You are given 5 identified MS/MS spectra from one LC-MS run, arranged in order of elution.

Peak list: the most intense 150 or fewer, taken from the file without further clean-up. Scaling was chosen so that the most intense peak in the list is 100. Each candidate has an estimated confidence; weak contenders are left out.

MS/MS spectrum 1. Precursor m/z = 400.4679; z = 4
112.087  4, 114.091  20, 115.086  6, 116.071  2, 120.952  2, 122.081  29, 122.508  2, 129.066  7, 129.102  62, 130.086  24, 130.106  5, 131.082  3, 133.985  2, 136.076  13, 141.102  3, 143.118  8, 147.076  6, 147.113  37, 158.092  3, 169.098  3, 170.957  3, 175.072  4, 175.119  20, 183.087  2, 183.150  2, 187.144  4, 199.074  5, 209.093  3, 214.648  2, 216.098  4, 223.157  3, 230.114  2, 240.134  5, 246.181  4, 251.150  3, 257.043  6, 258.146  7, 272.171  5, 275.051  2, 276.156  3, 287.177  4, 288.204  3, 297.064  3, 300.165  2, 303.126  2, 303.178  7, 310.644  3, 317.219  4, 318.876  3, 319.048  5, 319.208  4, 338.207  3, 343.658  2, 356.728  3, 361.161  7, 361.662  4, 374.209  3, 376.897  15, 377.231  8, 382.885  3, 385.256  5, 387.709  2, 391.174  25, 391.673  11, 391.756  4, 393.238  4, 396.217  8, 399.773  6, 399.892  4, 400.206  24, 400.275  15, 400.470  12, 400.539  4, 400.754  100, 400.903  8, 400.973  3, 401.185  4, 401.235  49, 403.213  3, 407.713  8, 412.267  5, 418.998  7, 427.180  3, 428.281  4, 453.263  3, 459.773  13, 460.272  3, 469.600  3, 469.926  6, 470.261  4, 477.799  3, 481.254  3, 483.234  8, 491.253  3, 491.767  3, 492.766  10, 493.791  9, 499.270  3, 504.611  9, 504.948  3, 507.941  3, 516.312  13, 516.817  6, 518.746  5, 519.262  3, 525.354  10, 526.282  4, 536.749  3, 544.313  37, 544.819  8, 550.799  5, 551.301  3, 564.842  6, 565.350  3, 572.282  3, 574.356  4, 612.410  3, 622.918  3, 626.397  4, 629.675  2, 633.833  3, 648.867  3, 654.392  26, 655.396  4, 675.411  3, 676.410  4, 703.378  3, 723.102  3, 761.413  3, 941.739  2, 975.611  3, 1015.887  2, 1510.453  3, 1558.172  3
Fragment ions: 147.113 [y1+]; 246.181 [y2+]; 317.219 [y3+]; 574.356 [y5+]; 338.207 [y6++]; 648.867 [y11++]; 504.611 [y13+++]; 175.072 [b2+]; 129.102 [y1-H2O+]; 130.086 [y1-NH3+]; 214.648 [y4-NH3++]; 147.076 [a2+]; 400.470 [parent++++]; 130.106 [y1-H2O+ iso1]; 504.948 [y13+++ iso1]
Assignment: SSQHKQDLTEKAVK (99%)
Mods: none
Elemental formula: C67H115N21O24
Neutral mass: 1597.842 Da

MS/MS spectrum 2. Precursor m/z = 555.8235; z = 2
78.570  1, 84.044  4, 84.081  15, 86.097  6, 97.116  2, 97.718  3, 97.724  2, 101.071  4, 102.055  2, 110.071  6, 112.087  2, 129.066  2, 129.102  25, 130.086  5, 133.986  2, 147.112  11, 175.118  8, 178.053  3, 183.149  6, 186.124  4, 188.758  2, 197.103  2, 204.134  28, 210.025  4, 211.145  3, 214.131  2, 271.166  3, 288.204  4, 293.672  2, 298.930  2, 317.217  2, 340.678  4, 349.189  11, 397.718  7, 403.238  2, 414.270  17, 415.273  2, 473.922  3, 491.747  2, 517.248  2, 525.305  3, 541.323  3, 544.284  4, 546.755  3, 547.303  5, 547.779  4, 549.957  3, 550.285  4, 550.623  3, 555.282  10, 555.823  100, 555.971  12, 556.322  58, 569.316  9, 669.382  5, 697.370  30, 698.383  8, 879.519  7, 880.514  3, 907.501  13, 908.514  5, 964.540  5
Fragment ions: 147.112 [y1+]; 204.134 [y2+]; 317.217 [y3+]; 414.270 [y4+]; 214.131 [b2+]; 569.316 [b5+]; 697.370 [b6+]; 349.189 [b6++]; 397.718 [b7++]; 907.501 [b8+]; 964.540 [b9+]; 129.102 [y1-H2O+]; 130.086 [y1-NH3+]; 186.124 [y2-H2O+]; 525.305 [y5-NH3+]; 197.103 [b2-NH3+]; 340.678 [b6-NH3++]; 541.323 [a5+]; 669.382 [a6+]; 879.519 [a8+]; 547.303 [parent-NH3++]; 555.823 [parent++]; 183.149 [int(PL-CO)]; 211.145 [int(PL)]; 84.044 [immonium Q-NH3]; 84.081 [immonium K-NH3]; 86.097 [immonium L/I]; 101.071 [immonium Q]; 112.087 [immonium R-NH3]; 415.273 [y4+ iso1]; 556.322 [parent++ iso1]
Assignment: GRQQVQPLGK (99%)
Mods: none
Elemental formula: C47H83N17O14
Neutral mass: 1109.632 Da

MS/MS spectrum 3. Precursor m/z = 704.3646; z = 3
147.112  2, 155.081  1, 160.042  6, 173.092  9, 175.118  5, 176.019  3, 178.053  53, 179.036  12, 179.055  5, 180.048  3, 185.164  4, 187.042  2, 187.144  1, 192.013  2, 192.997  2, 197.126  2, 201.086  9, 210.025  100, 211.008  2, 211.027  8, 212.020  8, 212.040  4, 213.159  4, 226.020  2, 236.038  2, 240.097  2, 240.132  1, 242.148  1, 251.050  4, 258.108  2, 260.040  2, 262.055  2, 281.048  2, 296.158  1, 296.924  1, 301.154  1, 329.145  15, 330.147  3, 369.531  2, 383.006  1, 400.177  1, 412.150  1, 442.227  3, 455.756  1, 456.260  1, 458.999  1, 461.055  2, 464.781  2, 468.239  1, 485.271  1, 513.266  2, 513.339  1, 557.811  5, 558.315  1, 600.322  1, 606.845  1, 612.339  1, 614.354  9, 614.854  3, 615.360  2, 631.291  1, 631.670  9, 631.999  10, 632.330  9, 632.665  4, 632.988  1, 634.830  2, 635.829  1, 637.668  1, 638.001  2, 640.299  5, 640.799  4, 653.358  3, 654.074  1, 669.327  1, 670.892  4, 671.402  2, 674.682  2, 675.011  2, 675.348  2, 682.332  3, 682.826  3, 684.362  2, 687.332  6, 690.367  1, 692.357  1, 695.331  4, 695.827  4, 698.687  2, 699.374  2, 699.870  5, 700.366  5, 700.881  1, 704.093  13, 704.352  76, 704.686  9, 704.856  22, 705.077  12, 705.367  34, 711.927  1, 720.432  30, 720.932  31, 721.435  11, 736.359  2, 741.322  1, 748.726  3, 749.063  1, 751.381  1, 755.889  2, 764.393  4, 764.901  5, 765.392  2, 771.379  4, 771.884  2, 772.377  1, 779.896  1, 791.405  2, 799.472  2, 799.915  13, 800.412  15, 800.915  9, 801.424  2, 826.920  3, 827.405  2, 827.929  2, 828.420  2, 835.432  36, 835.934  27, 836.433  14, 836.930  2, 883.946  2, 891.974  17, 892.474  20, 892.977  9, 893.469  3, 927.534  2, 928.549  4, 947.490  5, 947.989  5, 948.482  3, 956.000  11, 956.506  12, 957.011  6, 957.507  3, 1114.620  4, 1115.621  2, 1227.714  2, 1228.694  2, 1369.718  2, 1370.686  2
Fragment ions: 147.112 [y1+]; 799.472 [y7+]; 927.534 [y8+]; 699.870 [y12++]; 764.393 [y13++]; 799.915 [y14++]; 835.432 [y15++]; 891.974 [y16++]; 956.000 [y17++]; 637.668 [y17+++]; 201.086 [b2+]; 329.145 [b3+]; 442.227 [b4+]; 513.266 [b5+]; 455.756 [y8-NH3++]; 755.889 [y13-NH3++]; 791.405 [y14-NH3++]; 826.920 [y15-NH3++]; 947.490 [y17-NH3++]; 695.331 [b7-H2O+]; 173.092 [a2+]; 301.154 [a3+]; 485.271 [a5+]; 698.687 [parent-NH3+++]; 330.147 [b3+ iso1]; 456.260 [y8-NH3++ iso1]; 638.001 [y17+++ iso1]; 700.366 [y12++ iso1]; 764.901 [y13++ iso1]; 800.412 [y14++ iso1]; 800.915 [y14++ iso2]; 801.424 [y14++ iso3]; 835.934 [y15++ iso1]; 836.433 [y15++ iso2]; 836.930 [y15++ iso3]; 892.474 [y16++ iso1]; 892.977 [y16++ iso2]; 947.989 [y17-NH3++ iso1]; 956.506 [y17++ iso1]; 957.011 [y17++ iso2]; 957.507 [y17++ iso3]
Assignment: AEQLAAEAERDQPLRAQSK (99%)
Mods: none
Elemental formula: C87H147N29O32
Neutral mass: 2110.072 Da

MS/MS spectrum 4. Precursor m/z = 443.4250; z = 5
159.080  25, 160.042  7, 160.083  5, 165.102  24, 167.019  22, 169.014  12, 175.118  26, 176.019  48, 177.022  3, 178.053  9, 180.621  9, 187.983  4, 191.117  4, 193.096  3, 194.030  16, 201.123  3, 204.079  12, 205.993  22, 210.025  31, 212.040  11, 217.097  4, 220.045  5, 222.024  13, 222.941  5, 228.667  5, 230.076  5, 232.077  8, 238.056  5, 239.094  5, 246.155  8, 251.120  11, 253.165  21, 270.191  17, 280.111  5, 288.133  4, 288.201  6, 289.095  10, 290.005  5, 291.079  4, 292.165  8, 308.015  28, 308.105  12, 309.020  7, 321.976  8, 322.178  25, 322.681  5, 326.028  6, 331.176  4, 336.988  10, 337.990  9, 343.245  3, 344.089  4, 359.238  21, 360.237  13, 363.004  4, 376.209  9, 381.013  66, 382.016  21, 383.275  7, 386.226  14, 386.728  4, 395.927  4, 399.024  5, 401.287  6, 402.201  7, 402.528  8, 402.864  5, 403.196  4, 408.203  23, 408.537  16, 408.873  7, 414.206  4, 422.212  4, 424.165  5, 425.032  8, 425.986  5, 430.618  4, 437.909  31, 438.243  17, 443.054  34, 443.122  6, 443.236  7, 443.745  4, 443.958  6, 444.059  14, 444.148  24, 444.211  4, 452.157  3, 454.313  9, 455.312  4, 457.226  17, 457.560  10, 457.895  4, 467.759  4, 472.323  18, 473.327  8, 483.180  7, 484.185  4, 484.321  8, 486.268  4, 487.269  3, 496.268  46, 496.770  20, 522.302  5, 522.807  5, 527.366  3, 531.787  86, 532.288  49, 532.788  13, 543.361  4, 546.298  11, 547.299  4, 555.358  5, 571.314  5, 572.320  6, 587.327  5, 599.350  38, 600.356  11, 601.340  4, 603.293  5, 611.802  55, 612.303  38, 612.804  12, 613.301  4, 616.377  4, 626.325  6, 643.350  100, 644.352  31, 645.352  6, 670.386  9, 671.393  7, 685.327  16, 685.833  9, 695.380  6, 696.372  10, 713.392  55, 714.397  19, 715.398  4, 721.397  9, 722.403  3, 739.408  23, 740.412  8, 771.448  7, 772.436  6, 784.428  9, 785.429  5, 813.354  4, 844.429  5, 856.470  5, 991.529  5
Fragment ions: 175.118 [y1+]; 360.237 [y3+]; 180.621 [y3++]; 546.298 [y5+]; 643.350 [y6+]; 322.178 [y6++]; 771.448 [y7+]; 386.226 [y7++]; 467.759 [y8++]; 991.529 [y9+]; 496.268 [y9++]; 531.787 [y10++]; 611.802 [y11++]; 408.203 [y11+++]; 457.226 [y12+++]; 270.191 [b2+]; 383.275 [b3+]; 484.321 [b4+]; 599.350 [b5+]; 713.392 [b6+]; 844.429 [b7+]; 626.325 [y6-NH3+]; 603.293 [y11-NH3++]; 253.165 [b2-NH3+]; 695.380 [b6-H2O+]; 696.372 [b6-NH3+]; 414.206 [b7-NH3++]; 230.076 [int(DN)]; 280.111 [int(FC[Carbamidomethyl]-CO)]; 289.095 [int(C[Carbamidomethyl]AG)]; 292.165 [int(YK)]; 308.105 [int(FC[Carbamidomethyl])]; 444.211 [int(ITDN)]; 452.157 [int(C[Carbamidomethyl]AGY)]; 486.268 [int(RITD)]; 322.681 [y6++ iso1]; 386.728 [y7++ iso1]; 408.537 [y11+++ iso1]; 408.873 [y11+++ iso2]; 457.560 [y12+++ iso1]; 457.895 [y12+++ iso2]; 496.770 [y9++ iso1]; 532.288 [y10++ iso1]; 532.788 [y10++ iso2]; 547.299 [y5+ iso1]; 600.356 [b5+ iso1]; 612.303 [y11++ iso1]; 612.804 [y11++ iso2]; 613.301 [y11++ iso3]; 644.352 [y6+ iso1]; 645.352 [y6+ iso2]; 714.397 [b6+ iso1]; 715.398 [b6+ iso2]
Assignment: IRITDNMFC[Carbamidomethyl]AGYKPGEGKR (99%)
Mods: carbamidomethylation on C9
Elemental formula: C95H153N29O28S2
Neutral mass: 2212.089 Da

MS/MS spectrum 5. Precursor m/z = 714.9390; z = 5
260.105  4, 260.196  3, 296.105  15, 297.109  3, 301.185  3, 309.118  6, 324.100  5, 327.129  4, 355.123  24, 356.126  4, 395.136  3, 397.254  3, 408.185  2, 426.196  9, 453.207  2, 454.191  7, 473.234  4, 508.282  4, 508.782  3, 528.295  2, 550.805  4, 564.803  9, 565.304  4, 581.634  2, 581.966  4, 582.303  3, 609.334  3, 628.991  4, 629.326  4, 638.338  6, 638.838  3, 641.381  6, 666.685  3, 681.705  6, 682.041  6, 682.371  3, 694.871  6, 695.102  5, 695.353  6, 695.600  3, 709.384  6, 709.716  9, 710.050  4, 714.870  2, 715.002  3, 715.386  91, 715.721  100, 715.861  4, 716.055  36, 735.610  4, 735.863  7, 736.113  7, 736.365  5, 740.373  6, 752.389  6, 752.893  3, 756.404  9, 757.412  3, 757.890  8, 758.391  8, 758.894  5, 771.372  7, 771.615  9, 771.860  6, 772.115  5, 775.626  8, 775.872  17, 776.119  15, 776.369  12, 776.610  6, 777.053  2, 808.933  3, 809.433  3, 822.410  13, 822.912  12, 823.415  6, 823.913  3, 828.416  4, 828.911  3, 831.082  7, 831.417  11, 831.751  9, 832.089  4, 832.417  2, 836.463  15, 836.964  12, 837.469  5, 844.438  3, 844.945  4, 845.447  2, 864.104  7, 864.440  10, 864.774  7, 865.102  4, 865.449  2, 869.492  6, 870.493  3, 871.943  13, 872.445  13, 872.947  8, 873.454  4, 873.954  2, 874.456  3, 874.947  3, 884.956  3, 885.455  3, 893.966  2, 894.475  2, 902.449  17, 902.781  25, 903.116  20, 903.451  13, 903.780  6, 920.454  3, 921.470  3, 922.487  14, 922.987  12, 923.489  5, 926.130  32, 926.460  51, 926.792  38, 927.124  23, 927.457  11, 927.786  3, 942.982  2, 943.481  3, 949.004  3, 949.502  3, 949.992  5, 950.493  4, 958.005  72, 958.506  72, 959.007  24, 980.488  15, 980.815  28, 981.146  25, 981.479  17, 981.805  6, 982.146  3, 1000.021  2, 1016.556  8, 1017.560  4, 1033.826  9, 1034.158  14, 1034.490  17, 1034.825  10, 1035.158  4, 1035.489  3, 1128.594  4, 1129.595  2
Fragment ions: 508.282 [y4+]; 609.334 [y5+]; 740.373 [y6+]; 757.890 [y12++]; 822.410 [y13++]; 871.943 [y14++]; 581.634 [y14+++]; 921.470 [y15++]; 949.992 [y16++]; 831.082 [y21+++]; 864.104 [y22+++]; 902.449 [y23+++]; 926.130 [y24+++]; 980.488 [y25+++]; 1033.826 [y26+++]; 355.123 [b4-H2O+]; 454.191 [b5-H2O+]; 395.136 [int(C[Carbamidomethyl]YA)]; 356.126 [b4-H2O+ iso1]; 581.966 [y14+++ iso1]; 582.303 [y14+++ iso2]; 758.391 [y12++ iso1]; 758.894 [y12++ iso2]; 822.912 [y13++ iso1]; 823.415 [y13++ iso2]; 823.913 [y13++ iso3]; 831.417 [y21+++ iso1]; 831.751 [y21+++ iso2]; 832.089 [y21+++ iso3]; 864.440 [y22+++ iso1]; 864.774 [y22+++ iso2]; 865.102 [y22+++ iso3]; 872.445 [y14++ iso1]; 872.947 [y14++ iso2]; 873.454 [y14++ iso3]; 902.781 [y23+++ iso1]; 903.116 [y23+++ iso2]; 903.451 [y23+++ iso3]; 926.460 [y24+++ iso1]; 926.792 [y24+++ iso2]; 927.124 [y24+++ iso3]; 950.493 [y16++ iso1]; 980.815 [y25+++ iso1]; 981.146 [y25+++ iso2]; 981.479 [y25+++ iso3]; 1034.158 [y26+++ iso1]; 1034.490 [y26+++ iso2]; 1034.825 [y26+++ iso3]
Assignment: EAGDVC[Carbamidomethyl]YADVYRDGTGVVEFVRKEDMTYAVR (99%)
Mods: carbamidomethylation on C6
Elemental formula: C154H236N42O52S2
Neutral mass: 3569.659 Da
Likely co-fragmented peptide: TKAGDLRDTGIFLDLMHLK [z=3] - 260.196 [y2+]; 301.185 [b3+]; 397.254 [y3+]; 473.234 [b5+]; 528.295 [y4+]; 641.381 [y5+]; 756.404 [y6+]; 869.492 [y7+]; 1016.556 [y8+]; 1128.594 [b11+]

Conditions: Species listed for the study: Homo sapiens and Mus musculus. The enzyme used for digestion was trypsin. The mass spectrometer was Q Exactive.